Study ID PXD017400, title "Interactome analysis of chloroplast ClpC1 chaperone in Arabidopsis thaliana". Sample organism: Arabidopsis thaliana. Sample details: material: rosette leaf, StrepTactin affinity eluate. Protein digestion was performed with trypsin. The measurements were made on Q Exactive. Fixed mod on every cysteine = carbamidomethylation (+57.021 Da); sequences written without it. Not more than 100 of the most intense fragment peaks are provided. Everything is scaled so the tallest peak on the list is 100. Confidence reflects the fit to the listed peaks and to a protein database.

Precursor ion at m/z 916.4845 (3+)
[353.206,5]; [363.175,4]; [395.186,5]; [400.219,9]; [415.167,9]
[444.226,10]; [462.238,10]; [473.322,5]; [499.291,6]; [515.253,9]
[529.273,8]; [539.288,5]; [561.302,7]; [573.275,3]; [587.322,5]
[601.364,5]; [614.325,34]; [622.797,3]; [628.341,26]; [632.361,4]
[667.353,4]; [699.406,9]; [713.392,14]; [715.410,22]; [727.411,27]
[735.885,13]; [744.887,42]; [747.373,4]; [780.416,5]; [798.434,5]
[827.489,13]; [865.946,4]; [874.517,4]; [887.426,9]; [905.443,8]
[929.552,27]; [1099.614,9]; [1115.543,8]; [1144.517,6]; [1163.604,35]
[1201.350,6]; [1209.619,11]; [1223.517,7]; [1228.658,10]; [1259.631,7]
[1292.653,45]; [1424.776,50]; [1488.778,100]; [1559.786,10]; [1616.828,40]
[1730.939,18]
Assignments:
m/z 601.364: y5
m/z 715.410: y6 +N
m/z 929.552: y8 +TL
m/z 1163.604: y10 +SM[+15.9949]
m/z 1292.653: y11 +E
m/z 1488.778: y13 +PV
m/z 744.887: y13++
m/z 1559.786: y14 +A
m/z 780.416: y14++
m/z 1616.828: y15 +G
m/z 462.238: b5
m/z 561.302: b6 +V
m/z 747.373: b8 +AD
m/z 905.443: b10 +AS
m/z 1099.614: y10-CH4SO
m/z 1228.658: y11-CH4SO
m/z 1424.776: y13-CH4SO
m/z 735.885: y13-H2O++
m/z 444.226: b5-H2O
m/z 614.325: b7-H2O
m/z 887.426: b10-H2O
Putative peptide: GVSFAVADASILGAPVESM[+15.9949]TLNQQVVK - 90%
Modified residues: oxidation on M19; Chemical formula: C120H199N31O40S; Theoretical neutral mass: 2746.4211 Da; Bond coverage: 12 of 26; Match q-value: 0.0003; Measured neutral mass: 2746.432 Da; Residues the ladder does not order: G1-A5, A7-D8, A9-S10, P15-V16, S18-M19, T20-L21, Q23-K27